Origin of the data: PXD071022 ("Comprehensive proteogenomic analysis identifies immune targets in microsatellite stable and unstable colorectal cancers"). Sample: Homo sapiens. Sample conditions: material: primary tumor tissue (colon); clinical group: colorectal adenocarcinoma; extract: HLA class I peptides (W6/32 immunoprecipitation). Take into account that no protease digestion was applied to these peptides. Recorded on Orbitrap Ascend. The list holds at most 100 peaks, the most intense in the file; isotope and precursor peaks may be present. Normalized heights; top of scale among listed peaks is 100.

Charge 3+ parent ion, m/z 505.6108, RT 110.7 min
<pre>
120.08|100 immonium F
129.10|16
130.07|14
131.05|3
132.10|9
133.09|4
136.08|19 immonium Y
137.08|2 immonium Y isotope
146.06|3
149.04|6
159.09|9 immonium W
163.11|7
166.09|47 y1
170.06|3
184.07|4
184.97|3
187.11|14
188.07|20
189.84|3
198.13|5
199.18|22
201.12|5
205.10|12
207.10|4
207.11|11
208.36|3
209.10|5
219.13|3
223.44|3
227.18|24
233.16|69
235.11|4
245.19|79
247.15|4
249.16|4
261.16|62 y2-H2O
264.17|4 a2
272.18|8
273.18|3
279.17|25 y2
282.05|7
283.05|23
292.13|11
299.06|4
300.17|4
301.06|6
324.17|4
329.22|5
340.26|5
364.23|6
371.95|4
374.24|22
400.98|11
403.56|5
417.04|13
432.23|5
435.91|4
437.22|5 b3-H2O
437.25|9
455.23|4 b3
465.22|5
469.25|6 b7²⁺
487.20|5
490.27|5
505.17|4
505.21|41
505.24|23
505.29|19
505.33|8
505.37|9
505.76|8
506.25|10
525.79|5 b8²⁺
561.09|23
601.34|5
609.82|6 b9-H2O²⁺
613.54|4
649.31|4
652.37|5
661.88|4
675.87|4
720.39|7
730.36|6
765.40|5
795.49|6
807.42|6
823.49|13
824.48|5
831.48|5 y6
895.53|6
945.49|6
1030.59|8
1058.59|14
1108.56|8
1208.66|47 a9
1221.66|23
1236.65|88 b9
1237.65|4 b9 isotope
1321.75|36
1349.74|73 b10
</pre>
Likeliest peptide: KYYQTPRLWLF
Assignment confidence: 99%
Theoretical neutral mass: 1513.8082 Da | Mass error: +1.6 ppm | Matched intensity: 37% | Bond coverage: 6 of 10 | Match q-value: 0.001 | Protein: Ubiquitin-like-conjugating enzyme ATG3 (ATG3, Q9NT62) | Location: 208-218 | Observed mass: 1513.811 Da